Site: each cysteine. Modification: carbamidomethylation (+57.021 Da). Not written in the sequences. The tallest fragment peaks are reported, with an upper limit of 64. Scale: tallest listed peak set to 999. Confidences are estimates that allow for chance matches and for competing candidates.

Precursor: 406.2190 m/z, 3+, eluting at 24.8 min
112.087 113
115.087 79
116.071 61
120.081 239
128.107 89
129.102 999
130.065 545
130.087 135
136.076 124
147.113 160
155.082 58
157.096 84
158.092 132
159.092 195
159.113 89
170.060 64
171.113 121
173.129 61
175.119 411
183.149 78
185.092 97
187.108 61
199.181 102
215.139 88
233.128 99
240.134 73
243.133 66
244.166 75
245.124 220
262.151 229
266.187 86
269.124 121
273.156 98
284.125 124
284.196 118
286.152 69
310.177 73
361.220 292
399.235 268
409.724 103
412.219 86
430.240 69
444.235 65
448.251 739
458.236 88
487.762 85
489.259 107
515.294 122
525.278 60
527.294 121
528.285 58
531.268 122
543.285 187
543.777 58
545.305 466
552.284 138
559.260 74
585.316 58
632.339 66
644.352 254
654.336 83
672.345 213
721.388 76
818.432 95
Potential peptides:
1. LERWSPSVSR | 99%
Mods: none
Elemental formula: C53H85N17O16
Intensity explained: 50%
Observed mass: 1215.635 Da
Order taken from the database: none
Identified fragments:
  175.12 y1
  262.15 y2
  361.22 y3
  448.25 y4
  545.31 y5
  273.16 y5^2
  632.34 y6
  487.76 y8^2
  552.28 y9^2
  243.13 b2
  399.24 b3
  585.32 b4
  672.35 b5
  158.09 y1-NH3
  245.12 y2-NH3
  430.24 y4-H2O
  527.29 y5-H2O
  654.34 b5-H2O
  215.14 a2
  644.35 a5
  157.10 internal SP-CO
  159.11 internal SV-CO
  185.09 internal SP
  187.11 internal SV
  286.15 internal ER
  559.26 internal ERWS
  112.09 imm R-NH3
  159.09 imm W

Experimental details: Experimental condition: run type: standard. The data were collected using HCD fragmentation. Origin: chemical peptide synthesis.